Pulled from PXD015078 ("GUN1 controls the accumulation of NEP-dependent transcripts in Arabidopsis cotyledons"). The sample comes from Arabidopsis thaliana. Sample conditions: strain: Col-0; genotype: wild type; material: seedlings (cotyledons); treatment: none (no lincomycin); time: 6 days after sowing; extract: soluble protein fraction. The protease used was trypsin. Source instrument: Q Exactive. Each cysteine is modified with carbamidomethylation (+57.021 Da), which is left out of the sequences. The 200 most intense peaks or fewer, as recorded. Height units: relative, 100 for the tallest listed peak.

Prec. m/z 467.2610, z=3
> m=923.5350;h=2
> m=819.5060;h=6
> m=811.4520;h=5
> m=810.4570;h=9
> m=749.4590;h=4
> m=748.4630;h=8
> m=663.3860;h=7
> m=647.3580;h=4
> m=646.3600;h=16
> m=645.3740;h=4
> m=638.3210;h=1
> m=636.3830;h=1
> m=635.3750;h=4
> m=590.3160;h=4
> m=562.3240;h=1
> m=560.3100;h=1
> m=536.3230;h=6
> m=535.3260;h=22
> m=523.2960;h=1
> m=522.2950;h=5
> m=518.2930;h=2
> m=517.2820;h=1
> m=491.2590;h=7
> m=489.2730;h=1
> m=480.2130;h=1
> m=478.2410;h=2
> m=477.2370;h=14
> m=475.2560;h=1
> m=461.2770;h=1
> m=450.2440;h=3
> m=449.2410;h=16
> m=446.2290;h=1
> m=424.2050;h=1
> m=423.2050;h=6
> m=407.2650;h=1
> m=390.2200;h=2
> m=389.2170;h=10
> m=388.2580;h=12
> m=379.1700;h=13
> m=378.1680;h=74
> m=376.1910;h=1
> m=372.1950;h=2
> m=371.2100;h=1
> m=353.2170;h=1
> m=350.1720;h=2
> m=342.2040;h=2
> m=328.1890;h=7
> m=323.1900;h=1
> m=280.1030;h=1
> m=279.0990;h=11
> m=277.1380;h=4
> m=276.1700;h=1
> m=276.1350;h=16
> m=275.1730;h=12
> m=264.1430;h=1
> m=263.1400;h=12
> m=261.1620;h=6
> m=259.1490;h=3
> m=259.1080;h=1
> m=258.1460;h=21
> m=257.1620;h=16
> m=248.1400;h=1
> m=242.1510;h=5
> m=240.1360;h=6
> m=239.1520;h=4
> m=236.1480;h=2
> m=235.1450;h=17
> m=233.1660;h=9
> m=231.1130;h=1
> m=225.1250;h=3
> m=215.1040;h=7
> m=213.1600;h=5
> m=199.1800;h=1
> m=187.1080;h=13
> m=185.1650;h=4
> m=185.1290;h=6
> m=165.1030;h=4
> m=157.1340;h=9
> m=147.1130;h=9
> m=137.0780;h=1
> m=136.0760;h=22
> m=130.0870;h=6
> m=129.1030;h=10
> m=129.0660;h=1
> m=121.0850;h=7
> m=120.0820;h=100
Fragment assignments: 120.08 is Imm-F | 121.09 is Imm-F isotope | 129.10 is y1-H2O | 130.09 is y1-NH3 | 136.08 is Imm-Y | 137.08 is Imm-Y isotope | 147.11 is y1 | 185.17 is internal VI-CO | 187.11 is internal DV-CO | 213.16 is internal VI | 215.10 is internal DV | 233.17 is internal IF-CO | 235.15 is a2 | 236.15 is a2 isotope | 242.15 is internal IQ | 248.14 is internal FQ-CO | 257.16 is y2-H2O | 258.15 is y2-NH3 | 259.15 is y2-NH3 isotope | 261.16 is internal IF | 263.14 is b2 | 264.14 is b2 isotope | 275.17 is y2 | 276.14 is internal FQ | 277.14 is internal FQ isotope | 279.10 is internal YD | 280.10 is internal YD isotope | 328.19 is internal DVI | 350.17 is a3 | 378.17 is b3 | 379.17 is b3 isotope | 388.26 is y3 | 423.21 is internal FQF | 424.21 is internal FQF isotope | 449.24 is a4 | 450.24 is a4 isotope | 475.26 is internal DVIF | 477.24 is b4 | 478.24 is b4 isotope | 517.28 is internal QFIQ | 535.33 is y4 | 562.32 is a5 | 590.32 is b5 | 646.36 is y5-NH3 | 647.36 is y5-NH3 isotope | 663.39 is y5 | 810.46 is y6 | 923.54 is y7
Sequences that fit: {"VYDVIFQFIQK": 0.99}
Modifications: none
Formula: C69H102N14O17
Mass error: +4.6 ppm
Share of listed intensity explained: 82%
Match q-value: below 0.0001